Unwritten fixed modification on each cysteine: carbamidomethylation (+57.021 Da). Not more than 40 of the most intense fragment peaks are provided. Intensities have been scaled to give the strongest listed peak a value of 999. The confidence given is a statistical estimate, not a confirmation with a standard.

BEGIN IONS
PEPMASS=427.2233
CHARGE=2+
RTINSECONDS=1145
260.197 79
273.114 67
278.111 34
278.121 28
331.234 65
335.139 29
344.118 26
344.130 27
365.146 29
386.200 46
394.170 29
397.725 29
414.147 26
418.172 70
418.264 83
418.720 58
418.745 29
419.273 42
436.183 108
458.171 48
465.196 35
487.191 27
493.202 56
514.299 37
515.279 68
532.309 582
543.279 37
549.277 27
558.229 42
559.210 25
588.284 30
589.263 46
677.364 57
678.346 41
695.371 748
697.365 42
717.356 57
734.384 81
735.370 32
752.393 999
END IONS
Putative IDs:
  TYNGGTIK | more likely than not, 80%
What each peak is: 260.20 (y2); 418.26 (y4); 752.39 (y7); 436.18 (b4); 493.20 (b5); 734.38 (y7-H2O); 735.37 (y7-NH3); 418.17 (b4-H2O)

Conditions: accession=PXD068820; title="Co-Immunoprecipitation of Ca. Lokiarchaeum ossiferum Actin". Sample origin: Candidatus Lokiarchaeum ossiferum. Digestion: trypsin. The instrument in this experiment was timsTOF HT.